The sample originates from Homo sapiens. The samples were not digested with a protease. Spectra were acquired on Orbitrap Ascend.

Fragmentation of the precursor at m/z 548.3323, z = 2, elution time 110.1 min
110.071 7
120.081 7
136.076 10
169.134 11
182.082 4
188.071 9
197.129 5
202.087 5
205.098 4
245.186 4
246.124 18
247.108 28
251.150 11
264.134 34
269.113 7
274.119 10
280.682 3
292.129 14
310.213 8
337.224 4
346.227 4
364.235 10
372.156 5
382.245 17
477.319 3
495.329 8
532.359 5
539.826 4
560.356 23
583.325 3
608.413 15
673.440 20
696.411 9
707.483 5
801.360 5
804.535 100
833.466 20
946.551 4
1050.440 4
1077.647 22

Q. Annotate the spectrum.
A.
245.186  y2 +LI
382.245  y3 +H
495.329  y4 +I
608.413  y5 +I
707.483  y6 +V
804.535  y7 +P
292.129  b2 +QY
364.235  y3-18
477.319  y4-18
274.119  b2-18
372.156  b3-17
583.325  b5-18
696.411  b6-18
833.466  b7-18
946.551  b8-18
264.134  a2
169.134  internal PV-28
197.129  internal PV
251.150  internal IH
310.213  internal PVI
560.356  internal PVIIH
673.440  internal PVIIHL
110.071  imm(H)
136.076  imm(Y)

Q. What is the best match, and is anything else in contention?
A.
* QYPVIIHLI [99%]